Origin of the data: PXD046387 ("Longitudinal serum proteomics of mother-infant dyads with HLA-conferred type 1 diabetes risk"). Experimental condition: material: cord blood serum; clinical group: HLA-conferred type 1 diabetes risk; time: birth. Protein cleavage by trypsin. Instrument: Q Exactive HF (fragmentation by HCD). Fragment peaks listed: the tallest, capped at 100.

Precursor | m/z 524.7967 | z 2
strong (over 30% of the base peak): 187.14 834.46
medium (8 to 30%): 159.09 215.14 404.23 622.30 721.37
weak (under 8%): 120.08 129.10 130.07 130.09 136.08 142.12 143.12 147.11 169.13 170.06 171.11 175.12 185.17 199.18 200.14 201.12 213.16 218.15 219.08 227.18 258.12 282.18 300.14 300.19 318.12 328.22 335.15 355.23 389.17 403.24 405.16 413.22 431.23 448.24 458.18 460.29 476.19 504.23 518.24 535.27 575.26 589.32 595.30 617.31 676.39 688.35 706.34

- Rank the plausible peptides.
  {"TIIVSMWAK": 0.99}

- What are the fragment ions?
  147.11 y1+, 218.15 y2+, 404.23 y3+, 535.27 y4+, 622.30 y5+, 721.37 y6+, 834.46 y7+, 215.14 b2+, 328.22 b3+, 129.10 y1-H2O+, 130.09 y1-NH3+, 200.14 y2-H2O+, 201.12 y2-NH3+, 518.24 y4-NH3+, 187.14 a2+, 185.17 internal IV-CO, 199.18 internal II-CO, 213.16 internal IV, 219.08 internal SM, 227.18 internal II, 258.12 internal WA, 282.18 internal IVS-H2O, 300.19 internal IVS, 389.17 internal MWA, 405.16 internal SMW, 431.23 internal IVSM, 504.23 internal VSMW, 159.09 immonium W

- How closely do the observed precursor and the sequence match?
  Referenced to the computed m/z of 524.7966, the error is +0.2 ppm.